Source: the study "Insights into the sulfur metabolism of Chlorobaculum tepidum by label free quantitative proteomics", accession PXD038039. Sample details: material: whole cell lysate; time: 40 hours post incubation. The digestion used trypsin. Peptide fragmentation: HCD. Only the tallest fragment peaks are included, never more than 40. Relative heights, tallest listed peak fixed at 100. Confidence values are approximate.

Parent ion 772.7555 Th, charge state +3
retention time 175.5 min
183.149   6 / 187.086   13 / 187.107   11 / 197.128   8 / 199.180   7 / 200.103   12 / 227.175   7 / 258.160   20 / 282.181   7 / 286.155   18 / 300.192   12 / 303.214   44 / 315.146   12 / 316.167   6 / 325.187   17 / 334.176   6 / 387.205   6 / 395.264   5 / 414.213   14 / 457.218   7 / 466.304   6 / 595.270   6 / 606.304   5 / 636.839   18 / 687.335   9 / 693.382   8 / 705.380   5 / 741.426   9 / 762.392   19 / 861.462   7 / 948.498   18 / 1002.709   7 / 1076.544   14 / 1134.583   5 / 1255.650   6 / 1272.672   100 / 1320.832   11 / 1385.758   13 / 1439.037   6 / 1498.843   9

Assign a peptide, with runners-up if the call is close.
* VWQAFSVLLPVQSVGVMGDKR 0.99

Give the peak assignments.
{"303.214": "y2+", "606.304": "y5+", "762.392": "y7+", "861.462": "y8+", "948.498": "y9+", "1076.544": "y10+", "1272.672": "y12+", "636.839": "y12++", "1385.758": "y13+", "693.382": "y13++", "1498.843": "y14+", "286.155": "b2+", "414.213": "b3+", "1255.650": "y12-NH3+", "258.160": "a2+", "187.107": "int. SV", "197.128": "int. PV", "199.180": "int. LL-CO", "200.103": "int. QA", "227.175": "int. LL", "282.181": "int. SVL-H2O", "300.192": "int. SVL", "315.146": "int. WQ", "316.167": "int. FSV-H2O", "325.187": "int. PVQ", "334.176": "int. FSV", "387.205": "int. VGVM"}

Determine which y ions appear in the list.
y2, y5, y7, y8, y9, y10, y12, y13 and y14.

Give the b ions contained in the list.
b2 and b3.